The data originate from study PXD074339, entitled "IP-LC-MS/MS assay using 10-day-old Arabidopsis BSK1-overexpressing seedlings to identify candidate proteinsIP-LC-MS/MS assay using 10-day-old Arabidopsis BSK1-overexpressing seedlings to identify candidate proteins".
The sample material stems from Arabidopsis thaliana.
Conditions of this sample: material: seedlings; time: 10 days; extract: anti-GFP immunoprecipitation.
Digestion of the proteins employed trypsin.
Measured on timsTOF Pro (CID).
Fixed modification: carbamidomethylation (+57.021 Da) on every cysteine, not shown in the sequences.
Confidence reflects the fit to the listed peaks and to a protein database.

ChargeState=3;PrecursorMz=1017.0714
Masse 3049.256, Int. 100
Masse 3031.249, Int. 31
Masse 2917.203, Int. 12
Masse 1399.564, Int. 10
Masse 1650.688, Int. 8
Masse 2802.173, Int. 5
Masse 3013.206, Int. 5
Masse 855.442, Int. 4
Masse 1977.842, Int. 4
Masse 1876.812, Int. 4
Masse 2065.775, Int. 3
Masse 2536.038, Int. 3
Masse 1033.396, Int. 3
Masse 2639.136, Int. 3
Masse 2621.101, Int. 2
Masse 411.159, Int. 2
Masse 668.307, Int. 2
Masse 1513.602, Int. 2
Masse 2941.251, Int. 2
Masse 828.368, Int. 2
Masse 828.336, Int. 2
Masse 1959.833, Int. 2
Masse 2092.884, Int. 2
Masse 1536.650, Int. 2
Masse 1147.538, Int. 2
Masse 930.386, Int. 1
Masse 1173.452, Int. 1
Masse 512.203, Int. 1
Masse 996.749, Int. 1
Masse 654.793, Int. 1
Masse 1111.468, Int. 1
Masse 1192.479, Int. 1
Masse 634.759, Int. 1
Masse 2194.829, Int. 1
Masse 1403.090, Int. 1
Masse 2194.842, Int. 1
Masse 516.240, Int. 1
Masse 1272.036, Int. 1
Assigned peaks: 411.159 [y3], 512.203 [y4], 668.307 [y5], 828.336 [y6], 1173.452 [y9], 1399.564 [y11], 1513.602 [y12], 2065.775 [y16], 1033.396 [y16^2+], 2194.829 [y17], 516.240 [b6], 855.442 [b9], 1147.538 [b11], 1536.650 [b14], 1650.688 [b15], 1876.812 [b17], 1977.842 [b18], 2092.884 [b19], 1111.468 [b20^2+], 2639.136 [b23], 2802.173 [b24], 2917.203 [b25], 930.386 [b17-NH3^2+], 1959.833 [b18-H2O], 2621.101 [b23-H2O], 3049.256 [precursor]
Likeliest peptide: KAGGSDPLEEYCNDNPETDECRTYDN (0.99)
Molecular formula: C122H181N35O53S2 | Theoretical neutral mass: 3048.1985 Da | Explained intensity: 78% | Backbone bonds with an ion: 15 of 25 | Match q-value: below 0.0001 | Organism: Arabidopsis thaliana | Neutral mass: 3048.192 Da | Order not fixed by the main ion series: K1-D6, P7-E9, C12-D14, P16-E17